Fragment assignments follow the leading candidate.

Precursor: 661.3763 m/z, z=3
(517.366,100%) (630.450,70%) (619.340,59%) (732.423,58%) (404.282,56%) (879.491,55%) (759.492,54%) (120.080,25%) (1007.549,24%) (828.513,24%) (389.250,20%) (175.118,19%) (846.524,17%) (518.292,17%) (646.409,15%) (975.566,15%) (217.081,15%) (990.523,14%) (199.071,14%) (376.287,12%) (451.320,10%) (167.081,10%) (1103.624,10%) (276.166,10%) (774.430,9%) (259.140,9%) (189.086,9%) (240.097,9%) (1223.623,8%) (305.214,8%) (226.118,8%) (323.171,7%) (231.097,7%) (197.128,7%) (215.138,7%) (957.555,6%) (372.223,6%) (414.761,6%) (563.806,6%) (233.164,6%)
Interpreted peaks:
y1+ +R 175.118
y2+ +T 276.166
y3+ +L 389.250
y4+ +E 518.292
y5+ +T 619.340
y6+ +L 732.423
y7+ +F 879.491
y8+ +Q 1007.549
y10+ +SE 1223.623
b1+ +(+304.21)-V 404.282
b2+ +L 517.366
b3+ +L 630.450
b4+ +E 759.492
b5+ +S 846.524
b6+ +E 975.566
b7+ +Q 1103.624
y2-NH3+ 259.140
y3-NH3+ 372.223
y8-NH3+ 990.523
b5-H2O+ 828.513
b6-H2O+ 957.555
a1+ 376.287
internal-ES-CO 189.086
internal-LT-H2O 197.128
internal-ES-H2O 199.071
internal-LT 215.138
internal-ES 217.081
internal-TE 231.097
F immonium 120.080
tag ion 305.214
ID: (+304.21)-VLLESEQFLTELTR - near certain, 99%
PTMs: a TMTpro tag on the N-terminus | Chemical formula: C83[13C]7H149N19[15N]2O28 | Theoretical neutral mass: 1981.1056 Da | Mass error: +0.7 ppm | Share of listed intensity explained: 90% | Bonds covered: 13 of 13 | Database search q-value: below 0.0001 | Protein's organism: Homo sapiens | Precursor neutral mass: 1981.107 Da

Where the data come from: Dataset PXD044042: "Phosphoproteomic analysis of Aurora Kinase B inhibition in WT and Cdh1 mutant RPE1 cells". The sample material stems from Homo sapiens. Digestion protease: trypsin. Setup: Orbitrap Eclipse, HCD.